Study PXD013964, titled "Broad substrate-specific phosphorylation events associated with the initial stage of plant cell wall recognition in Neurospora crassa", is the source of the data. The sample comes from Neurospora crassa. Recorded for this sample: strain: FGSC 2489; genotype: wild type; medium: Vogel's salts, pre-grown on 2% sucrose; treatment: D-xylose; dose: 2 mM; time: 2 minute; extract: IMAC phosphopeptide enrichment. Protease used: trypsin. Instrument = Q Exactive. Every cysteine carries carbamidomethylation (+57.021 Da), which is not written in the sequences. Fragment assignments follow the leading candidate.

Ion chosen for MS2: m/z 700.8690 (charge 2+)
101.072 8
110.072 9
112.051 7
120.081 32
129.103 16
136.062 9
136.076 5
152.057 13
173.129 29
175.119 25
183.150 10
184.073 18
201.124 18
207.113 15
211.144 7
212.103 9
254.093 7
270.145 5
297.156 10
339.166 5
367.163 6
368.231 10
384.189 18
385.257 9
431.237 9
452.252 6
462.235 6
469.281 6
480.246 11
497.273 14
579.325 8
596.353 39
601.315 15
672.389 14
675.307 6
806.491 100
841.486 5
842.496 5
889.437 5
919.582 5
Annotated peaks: a(2) 173.129; y(1) 175.119; LP-CO internal 183.150; b(2) 201.124; LP internal 211.144; PN internal 212.103; b(3)-H3PO4 270.145; y(3)-NH3 368.231; b(4)-H3PO4 384.189; y(3) 385.257; b(5)-H3PO4 497.273; y(5)-NH3 579.325; y(5) 596.353; y(7) 806.491; y(8) 919.582
Proposed peptides:
#1 TVS(ph)NLPIPNPLR | 95%
Modified residues: phosphorylation on S3
Theoretical neutral mass: 1399.7225 Da
Share of listed intensity explained: 55%
Backbone bonds with an ion: 6 of 11
Organism: Neurospora crassa